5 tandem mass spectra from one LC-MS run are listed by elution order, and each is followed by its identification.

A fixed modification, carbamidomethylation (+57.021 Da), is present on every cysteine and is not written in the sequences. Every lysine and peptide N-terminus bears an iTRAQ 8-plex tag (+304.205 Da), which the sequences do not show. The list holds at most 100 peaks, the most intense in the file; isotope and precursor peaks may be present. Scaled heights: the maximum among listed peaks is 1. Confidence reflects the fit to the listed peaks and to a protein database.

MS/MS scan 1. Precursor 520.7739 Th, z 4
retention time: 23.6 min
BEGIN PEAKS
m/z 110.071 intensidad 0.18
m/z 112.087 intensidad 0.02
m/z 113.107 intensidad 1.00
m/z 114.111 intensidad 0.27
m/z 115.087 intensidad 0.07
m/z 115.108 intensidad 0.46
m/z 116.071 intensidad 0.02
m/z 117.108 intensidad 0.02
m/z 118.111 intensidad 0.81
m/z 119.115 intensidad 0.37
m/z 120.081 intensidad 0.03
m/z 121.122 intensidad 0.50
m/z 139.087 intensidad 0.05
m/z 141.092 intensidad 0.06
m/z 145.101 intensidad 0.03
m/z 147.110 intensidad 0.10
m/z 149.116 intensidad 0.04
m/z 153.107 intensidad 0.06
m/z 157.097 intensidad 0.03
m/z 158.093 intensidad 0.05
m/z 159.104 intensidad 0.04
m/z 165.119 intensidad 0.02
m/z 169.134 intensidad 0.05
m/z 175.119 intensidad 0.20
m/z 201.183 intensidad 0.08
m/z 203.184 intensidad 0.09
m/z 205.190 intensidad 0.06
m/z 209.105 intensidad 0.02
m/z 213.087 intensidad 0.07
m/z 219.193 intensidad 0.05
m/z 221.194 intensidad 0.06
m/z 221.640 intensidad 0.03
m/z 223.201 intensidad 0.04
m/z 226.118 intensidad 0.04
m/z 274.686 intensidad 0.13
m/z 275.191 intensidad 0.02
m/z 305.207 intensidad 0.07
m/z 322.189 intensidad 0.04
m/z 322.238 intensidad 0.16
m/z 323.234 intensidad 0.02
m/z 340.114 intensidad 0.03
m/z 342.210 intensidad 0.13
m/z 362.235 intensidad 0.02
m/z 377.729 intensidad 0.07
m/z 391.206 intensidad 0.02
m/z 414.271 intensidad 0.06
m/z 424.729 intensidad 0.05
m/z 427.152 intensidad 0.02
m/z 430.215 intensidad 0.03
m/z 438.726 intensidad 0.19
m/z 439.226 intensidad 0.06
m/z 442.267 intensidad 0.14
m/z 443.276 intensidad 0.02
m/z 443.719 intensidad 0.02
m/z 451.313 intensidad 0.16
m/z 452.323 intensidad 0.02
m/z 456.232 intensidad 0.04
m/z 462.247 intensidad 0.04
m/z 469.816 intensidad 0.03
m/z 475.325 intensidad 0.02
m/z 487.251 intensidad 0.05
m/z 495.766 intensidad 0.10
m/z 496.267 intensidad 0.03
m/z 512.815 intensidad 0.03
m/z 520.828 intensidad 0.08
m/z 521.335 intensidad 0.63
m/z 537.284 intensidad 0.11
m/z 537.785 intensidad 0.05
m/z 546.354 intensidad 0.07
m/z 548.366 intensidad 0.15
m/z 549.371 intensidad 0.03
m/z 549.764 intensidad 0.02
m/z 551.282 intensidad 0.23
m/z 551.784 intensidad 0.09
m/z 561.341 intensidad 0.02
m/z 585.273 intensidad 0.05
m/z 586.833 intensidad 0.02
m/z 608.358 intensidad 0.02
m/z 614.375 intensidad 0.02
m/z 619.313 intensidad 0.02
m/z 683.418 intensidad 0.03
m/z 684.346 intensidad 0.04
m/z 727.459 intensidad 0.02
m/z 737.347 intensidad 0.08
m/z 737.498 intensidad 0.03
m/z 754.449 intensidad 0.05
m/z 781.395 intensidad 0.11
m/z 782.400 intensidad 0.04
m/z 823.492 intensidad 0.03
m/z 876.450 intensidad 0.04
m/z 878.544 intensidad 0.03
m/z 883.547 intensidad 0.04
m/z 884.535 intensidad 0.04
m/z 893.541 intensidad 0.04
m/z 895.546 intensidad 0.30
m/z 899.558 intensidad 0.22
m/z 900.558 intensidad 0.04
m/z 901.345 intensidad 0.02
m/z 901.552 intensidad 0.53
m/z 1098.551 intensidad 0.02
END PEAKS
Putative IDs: {"DRDGQPQVVPVEGSHR": "high, 90%"}
Peak identities: immonium H = 110.071, immonium R-NH3 = 112.087, reporter = 113.107, reporter = 114.111, reporter = 115.108, reporter = 117.108, reporter = 118.111, reporter = 119.115, reporter = 121.122, y1-NH3 = 158.093, y1 = 175.119, y7^2+ = 391.206, b5-NH3^2+ = 430.215, b5^2+ = 438.726, b5^2+ isotope = 439.226, y4 = 456.232, b6^2+ = 487.251, b7^2+ = 551.282, b7^2+ isotope = 551.784, y5 = 585.273, y6 = 684.346, y7 = 781.395, y7 isotope = 782.400, b5 = 876.450

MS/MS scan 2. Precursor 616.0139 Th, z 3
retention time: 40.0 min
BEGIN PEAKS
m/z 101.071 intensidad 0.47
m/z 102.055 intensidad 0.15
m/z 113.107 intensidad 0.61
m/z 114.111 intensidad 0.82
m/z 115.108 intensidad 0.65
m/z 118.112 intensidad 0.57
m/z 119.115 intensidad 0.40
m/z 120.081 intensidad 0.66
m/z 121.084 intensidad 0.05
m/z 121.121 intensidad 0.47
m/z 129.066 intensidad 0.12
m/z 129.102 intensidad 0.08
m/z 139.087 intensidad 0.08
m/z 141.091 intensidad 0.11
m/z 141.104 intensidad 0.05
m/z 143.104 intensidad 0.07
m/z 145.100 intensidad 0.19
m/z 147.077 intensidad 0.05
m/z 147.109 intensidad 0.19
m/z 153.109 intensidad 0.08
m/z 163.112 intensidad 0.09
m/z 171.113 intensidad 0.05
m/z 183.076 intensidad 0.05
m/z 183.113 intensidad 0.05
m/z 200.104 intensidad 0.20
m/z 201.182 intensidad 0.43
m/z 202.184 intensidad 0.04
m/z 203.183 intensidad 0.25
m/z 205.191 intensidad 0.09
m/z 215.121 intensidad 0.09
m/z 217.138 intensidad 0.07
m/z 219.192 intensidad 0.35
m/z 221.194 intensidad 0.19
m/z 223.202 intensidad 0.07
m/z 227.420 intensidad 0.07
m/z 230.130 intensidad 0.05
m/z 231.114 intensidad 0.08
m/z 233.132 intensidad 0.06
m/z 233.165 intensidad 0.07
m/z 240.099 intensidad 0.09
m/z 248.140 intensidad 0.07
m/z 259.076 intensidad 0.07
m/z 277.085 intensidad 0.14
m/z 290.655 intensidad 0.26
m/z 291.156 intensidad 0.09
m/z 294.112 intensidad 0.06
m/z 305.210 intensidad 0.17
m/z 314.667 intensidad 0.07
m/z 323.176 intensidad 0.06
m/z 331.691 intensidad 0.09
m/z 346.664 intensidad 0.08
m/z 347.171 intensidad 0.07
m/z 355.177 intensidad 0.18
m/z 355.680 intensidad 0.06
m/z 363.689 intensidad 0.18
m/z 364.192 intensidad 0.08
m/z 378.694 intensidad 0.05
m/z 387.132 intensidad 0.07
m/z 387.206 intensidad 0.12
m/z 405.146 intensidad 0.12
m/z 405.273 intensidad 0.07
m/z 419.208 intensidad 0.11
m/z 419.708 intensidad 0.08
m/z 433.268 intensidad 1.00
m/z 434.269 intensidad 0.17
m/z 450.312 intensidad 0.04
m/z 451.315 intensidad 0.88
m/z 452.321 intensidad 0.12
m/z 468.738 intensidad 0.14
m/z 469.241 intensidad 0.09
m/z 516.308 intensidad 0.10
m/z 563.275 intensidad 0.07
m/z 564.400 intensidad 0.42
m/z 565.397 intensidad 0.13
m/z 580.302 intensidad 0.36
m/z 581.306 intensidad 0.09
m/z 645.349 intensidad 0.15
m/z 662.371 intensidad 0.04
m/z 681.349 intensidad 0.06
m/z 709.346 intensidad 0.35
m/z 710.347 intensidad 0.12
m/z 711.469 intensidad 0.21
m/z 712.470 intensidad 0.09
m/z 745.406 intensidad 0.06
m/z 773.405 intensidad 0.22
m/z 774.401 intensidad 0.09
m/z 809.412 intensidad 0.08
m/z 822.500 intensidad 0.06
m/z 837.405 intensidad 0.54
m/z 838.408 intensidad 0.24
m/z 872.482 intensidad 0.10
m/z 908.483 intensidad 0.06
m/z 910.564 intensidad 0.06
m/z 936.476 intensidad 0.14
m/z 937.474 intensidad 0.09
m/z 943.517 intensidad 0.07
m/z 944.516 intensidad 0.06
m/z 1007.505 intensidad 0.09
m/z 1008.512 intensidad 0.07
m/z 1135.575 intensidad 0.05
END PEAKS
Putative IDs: {"QM(ox)EQVAQFLK": "very high, 99%"}
Peak identities: immonium Q = 101.071, immonium E = 102.055, reporter = 113.107, reporter = 114.111, reporter = 115.108, reporter = 118.112, reporter = 119.115, reporter = 121.121, whole tag = 305.210, internal AQF = 347.171, a1 = 405.273, b1 = 433.268, b1 isotope = 434.269, y1 = 451.315, y1 isotope = 452.321, b2-CH4SO = 516.308, b2-NH3 = 563.275, y2 = 564.400, b2 = 580.302, b2 isotope = 581.306, b3-CH4SO = 645.349, a3 = 681.349, b3 = 709.346, b3 isotope = 710.347, y3 = 711.469, y3 isotope = 712.470, b4-CH4SO = 773.405, a4 = 809.412, y4-NH3 = 822.500, b4 = 837.405, b4 isotope = 838.408, a5 = 908.483, y5 = 910.564, b5 = 936.476, b5 isotope = 937.474, b6-CH4SO = 943.517, b6-CH4SO isotope = 944.516, b6 = 1007.505, b6 isotope = 1008.512, b7 = 1135.575

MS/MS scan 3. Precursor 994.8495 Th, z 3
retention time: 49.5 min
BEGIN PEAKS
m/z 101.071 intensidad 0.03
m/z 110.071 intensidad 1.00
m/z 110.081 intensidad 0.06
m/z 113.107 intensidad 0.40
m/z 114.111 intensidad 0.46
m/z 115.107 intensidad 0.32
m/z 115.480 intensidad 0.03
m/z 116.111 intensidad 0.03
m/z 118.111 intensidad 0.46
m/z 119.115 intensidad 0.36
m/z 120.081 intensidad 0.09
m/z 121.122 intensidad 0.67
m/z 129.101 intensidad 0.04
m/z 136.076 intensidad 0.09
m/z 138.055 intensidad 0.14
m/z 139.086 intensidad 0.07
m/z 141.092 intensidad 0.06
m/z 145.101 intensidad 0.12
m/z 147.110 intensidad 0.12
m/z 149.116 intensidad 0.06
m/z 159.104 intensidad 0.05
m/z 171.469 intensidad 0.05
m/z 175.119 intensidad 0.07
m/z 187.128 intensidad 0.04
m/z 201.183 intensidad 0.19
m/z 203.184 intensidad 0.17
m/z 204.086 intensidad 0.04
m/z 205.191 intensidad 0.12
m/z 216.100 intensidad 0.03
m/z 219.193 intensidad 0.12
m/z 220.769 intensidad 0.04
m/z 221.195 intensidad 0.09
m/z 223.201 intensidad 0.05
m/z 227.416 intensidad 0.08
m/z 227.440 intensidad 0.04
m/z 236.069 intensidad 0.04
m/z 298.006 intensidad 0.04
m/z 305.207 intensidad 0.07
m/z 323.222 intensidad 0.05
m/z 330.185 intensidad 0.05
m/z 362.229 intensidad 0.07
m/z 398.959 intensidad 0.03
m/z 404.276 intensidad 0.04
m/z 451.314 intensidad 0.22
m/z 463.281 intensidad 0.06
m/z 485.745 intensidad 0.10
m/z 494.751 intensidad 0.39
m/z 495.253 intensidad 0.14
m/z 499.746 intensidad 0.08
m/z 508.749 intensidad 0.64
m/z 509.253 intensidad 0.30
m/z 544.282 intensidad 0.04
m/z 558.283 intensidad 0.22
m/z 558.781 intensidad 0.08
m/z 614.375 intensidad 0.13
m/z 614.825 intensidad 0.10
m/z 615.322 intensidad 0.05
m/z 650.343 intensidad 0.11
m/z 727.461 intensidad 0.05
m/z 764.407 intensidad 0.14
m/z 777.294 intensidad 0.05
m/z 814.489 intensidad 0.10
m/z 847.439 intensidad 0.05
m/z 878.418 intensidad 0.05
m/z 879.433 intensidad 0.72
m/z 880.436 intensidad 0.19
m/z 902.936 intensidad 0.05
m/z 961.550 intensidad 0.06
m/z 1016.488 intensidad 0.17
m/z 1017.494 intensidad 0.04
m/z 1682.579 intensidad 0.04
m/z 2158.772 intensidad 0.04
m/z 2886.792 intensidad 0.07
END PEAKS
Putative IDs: {"GTSVDDHVLASSNTDFAFSLYK": "very high, 99%"}
Peak identities: immonium H = 110.071, reporter = 113.107, reporter = 114.111, reporter = 115.107, reporter = 116.111, reporter = 118.111, reporter = 119.115, reporter = 121.122, immonium Y = 136.076, b1 = 362.229, y1 = 451.314, b2 = 463.281, b7-H2O^2+ = 499.746, b7^2+ = 508.749, b7^2+ isotope = 509.253, b8^2+ = 558.283, b8^2+ isotope = 558.781, y2 = 614.375, b9^2+ = 614.825, b9^2+ isotope = 615.322, b10^2+ = 650.343, y3 = 727.461, b5 = 764.407, y4 = 814.489, b6 = 879.433, b6 isotope = 880.436, y5 = 961.550, b7 = 1016.488, b7 isotope = 1017.494

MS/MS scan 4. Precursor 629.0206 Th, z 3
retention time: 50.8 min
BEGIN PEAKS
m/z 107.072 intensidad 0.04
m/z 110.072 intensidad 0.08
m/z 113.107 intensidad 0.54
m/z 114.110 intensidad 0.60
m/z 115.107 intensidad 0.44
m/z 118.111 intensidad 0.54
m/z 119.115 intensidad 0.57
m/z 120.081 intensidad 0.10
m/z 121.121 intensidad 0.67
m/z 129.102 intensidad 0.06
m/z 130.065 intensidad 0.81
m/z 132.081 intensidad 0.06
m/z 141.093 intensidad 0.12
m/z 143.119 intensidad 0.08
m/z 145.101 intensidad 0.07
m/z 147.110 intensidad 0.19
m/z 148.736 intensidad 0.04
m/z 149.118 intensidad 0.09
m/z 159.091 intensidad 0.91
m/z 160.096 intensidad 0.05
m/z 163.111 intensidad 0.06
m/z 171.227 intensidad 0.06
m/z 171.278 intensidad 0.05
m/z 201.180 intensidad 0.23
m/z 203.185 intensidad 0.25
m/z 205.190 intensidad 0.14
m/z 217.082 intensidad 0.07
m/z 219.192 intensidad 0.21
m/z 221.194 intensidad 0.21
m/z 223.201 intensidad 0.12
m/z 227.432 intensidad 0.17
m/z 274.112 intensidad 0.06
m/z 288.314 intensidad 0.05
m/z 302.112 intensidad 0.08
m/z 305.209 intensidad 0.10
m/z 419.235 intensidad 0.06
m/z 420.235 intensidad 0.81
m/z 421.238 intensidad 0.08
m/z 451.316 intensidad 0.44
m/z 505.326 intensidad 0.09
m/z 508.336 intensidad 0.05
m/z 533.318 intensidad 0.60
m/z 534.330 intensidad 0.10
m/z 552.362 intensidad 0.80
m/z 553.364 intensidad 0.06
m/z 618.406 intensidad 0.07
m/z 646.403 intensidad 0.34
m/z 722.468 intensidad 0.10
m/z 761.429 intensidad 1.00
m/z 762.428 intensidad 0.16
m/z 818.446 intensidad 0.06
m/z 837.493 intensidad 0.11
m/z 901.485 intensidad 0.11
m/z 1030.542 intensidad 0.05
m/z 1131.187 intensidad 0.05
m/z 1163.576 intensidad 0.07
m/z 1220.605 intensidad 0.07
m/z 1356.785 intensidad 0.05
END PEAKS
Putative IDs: {"DLIDWTDGITK": "very high, 99%"}
Peak identities: reporter = 113.107, reporter = 114.110, reporter = 115.107, reporter = 118.111, reporter = 119.115, reporter = 121.121, immonium W = 159.091, immonium W isotope = 160.096, internal TD = 217.082, internal DW = 302.112, whole tag = 305.209, b1 = 420.235, b1 isotope = 421.238, y1 = 451.316, a2 = 505.326, b2 = 533.318, y2 = 552.362, y2 isotope = 553.364, a3 = 618.406, b3 = 646.403, y4 = 722.468, b4 = 761.429, b4 isotope = 762.428, y5 = 837.493, b6-H2O = 1030.542, b7 = 1163.576, b8 = 1220.605

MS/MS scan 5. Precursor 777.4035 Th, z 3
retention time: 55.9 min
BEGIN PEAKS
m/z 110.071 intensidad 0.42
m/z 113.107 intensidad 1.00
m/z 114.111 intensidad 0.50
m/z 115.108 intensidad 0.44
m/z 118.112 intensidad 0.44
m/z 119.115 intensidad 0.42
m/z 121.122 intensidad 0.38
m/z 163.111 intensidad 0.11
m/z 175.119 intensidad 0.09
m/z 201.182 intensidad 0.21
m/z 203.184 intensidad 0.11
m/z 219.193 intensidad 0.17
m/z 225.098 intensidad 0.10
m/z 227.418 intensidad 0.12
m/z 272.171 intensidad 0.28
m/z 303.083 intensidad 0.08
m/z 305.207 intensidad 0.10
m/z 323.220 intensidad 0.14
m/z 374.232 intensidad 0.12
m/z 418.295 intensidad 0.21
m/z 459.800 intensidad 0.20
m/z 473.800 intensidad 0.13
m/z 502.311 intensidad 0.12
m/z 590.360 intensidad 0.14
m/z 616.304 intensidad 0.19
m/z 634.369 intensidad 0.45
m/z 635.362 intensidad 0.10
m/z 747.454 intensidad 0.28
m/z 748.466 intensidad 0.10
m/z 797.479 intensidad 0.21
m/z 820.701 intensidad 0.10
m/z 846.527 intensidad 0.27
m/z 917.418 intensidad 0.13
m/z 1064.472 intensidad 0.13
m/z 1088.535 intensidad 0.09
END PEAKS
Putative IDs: {"LTDLVPVSHFWDQSEPR": "very high, 99%"}
Peak identities: immonium H = 110.071, reporter = 113.107, reporter = 114.111, reporter = 115.108, reporter = 118.112, reporter = 119.115, reporter = 121.122, y1 = 175.119, internal SH = 225.098, y2 = 272.171, b1 = 418.295, y5 = 616.304, b3 = 634.369, b4 = 747.454, b5 = 846.527, y7 = 917.418, y8 = 1064.472

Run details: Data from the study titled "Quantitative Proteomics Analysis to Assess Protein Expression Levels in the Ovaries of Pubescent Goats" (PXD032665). The sample was taken from Capra hircus. Recorded for this sample: strain: Anhui white goat; material: ovary; itraq mix: prepubertal and pubertal ovaries. The sample was digested using trypsin. Data were collected on Q Exactive HF.